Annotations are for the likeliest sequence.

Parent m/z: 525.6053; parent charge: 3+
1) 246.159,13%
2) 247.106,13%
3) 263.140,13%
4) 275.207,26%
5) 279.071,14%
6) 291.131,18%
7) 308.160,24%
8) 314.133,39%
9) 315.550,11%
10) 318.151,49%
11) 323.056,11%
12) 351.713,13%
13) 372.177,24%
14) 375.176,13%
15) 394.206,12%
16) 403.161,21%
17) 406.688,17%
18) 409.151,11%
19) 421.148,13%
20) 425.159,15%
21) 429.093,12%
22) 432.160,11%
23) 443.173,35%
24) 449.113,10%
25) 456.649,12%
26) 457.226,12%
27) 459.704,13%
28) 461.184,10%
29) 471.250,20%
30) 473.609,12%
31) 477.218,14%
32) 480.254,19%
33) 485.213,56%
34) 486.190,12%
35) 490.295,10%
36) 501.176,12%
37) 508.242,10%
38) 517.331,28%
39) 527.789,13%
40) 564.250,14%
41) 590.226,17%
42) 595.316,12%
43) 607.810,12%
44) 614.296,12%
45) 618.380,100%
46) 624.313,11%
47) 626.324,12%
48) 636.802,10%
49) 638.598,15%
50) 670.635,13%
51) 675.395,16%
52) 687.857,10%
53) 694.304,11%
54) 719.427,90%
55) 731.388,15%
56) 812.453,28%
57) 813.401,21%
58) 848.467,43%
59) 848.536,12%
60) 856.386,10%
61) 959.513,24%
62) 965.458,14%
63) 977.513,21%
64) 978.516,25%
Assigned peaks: 275.207 is y2 +KK, 517.331 is y4 +EI, 618.380 is y5 +T, 719.427 is y6 +T, 848.467 is y7 +E, 977.513 is y8 +E, 485.213 is b4, 856.386 is b7 +LEE, 959.513 is y8-H2O, 480.254 is y8-H2O^2+, 308.160 is b3-NH3, 372.177 is int. LEE, 403.161 is int. C[Carbamidomethyl]LE, 461.184 is int. EETT, 978.516 is y8 13C
Leading candidate: NPLC[Carbamidomethyl]LEETTEIKK
ID confidence: 99%
Alternative assignments: -
Chemical formula: C67H115N17O24S
Theoretical neutral mass: 1573.8022 Da
Explained intensity: 41%
Cleavages seen: 7 of 12
Neutral mass: 1573.794 Da
Order not fixed by the main ion series: N1-C4, E10-I11

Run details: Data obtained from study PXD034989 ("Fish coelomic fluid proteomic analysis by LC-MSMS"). enzyme=trypsin. Spectrometer: timsTOF Pro.